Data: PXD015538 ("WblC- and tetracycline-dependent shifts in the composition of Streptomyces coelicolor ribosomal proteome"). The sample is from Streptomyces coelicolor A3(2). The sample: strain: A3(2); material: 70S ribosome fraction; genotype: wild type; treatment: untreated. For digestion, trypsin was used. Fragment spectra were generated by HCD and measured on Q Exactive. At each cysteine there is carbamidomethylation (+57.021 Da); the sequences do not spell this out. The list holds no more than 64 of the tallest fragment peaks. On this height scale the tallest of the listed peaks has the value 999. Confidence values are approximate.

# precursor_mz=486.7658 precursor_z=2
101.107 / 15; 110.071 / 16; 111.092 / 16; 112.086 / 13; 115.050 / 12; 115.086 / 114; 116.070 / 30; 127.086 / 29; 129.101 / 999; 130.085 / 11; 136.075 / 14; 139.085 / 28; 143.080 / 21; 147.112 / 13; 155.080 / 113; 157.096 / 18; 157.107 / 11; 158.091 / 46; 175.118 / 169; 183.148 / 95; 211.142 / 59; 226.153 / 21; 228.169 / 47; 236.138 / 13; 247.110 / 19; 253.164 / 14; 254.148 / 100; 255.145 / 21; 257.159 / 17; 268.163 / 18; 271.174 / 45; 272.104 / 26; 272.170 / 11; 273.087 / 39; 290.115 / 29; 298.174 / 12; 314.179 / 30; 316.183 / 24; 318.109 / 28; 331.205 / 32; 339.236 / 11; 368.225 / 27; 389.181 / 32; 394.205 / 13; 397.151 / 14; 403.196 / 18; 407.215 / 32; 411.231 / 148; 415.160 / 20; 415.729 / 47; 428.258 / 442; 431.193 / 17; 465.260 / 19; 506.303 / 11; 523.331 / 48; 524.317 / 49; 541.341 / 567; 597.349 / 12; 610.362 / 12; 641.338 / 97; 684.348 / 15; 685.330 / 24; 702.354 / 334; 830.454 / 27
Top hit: K[Carbamyl]VPMADLR, very low; [Carbamyl]-KVPMADLR, very low
Precursor neutral mass: 971.517 Da
Marked peaks under the best match: y6 (702.354), y1 (175.118), b2-NH3 (254.148), y1-NH3 (158.091), b2 (271.174), b3 (368.225), b6 (685.330), y6-H2O (684.348), b2-H2O (253.164), Imm-R-NH3 (112.086), y1-H2O (157.107)